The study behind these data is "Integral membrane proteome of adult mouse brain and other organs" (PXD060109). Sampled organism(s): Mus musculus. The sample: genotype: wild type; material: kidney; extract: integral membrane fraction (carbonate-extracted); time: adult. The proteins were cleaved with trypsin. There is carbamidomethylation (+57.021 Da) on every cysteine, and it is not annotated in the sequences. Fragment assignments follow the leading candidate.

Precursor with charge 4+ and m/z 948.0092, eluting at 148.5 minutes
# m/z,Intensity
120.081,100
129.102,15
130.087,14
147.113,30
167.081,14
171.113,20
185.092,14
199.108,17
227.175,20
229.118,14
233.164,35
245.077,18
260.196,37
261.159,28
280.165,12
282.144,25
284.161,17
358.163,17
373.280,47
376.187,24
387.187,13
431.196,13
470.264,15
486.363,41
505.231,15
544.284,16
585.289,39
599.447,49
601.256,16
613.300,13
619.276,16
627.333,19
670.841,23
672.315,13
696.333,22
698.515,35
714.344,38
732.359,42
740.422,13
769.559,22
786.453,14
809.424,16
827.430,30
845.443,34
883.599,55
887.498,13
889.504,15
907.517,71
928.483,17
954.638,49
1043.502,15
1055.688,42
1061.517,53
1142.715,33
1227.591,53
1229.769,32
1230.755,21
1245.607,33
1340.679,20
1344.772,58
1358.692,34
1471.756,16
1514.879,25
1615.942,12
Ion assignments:
147.113: y1
260.196: y2
373.280: y3
486.363: y4
599.447: y5
698.515: y6
769.559: y7
883.599: y8
954.638: y9
1055.688: y10
1142.715: y11
1344.772: y13
1514.879: y15
1615.942: y16
907.517: y18^2
619.276: b6
732.359: b7
845.443: b8
1061.517: b10
1245.607: b12
1358.692: b13
1471.756: b14
129.102: y1-18
130.087: y1-17
284.161: b3-18
714.344: b7-18
827.430: b8-18
928.483: b9-18
1043.502: b10-18
1227.591: b12-18
1340.679: b13-18
167.081: int. PS-18
171.113: int. IG
185.092: int. PS
199.108: int. PT
227.175: int. LI
229.118: int. LD
233.164: int. LF-28
245.077: int. DE
261.159: int. LF
358.163: int. LDE
376.187: int. FLD
387.187: int. TGLD
431.196: int. IGME
470.264: int. PTTGL
505.231: int. FLDE
585.289: int. PTTGLD
120.081: imm. F
Candidate: TSIGMELITDPSILFLDEPTTGLDSSTANAVLLLLK
Confidence in the match: confident
Other candidates: -
Elemental formula: C169H282N38O57S | Mass error: +0.5 ppm | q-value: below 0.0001 | From protein: Broad substrate specificity ATP-binding cassette transporter ABCG2 (Abcg2, Q7TMS5) | Protein positions: 193-228 | Observed mass: 3788.008 Da | Order taken from the database: T1-E6, T9-D10, P11-S12, F15-E18, P19-T20, G22-L23, D24-S25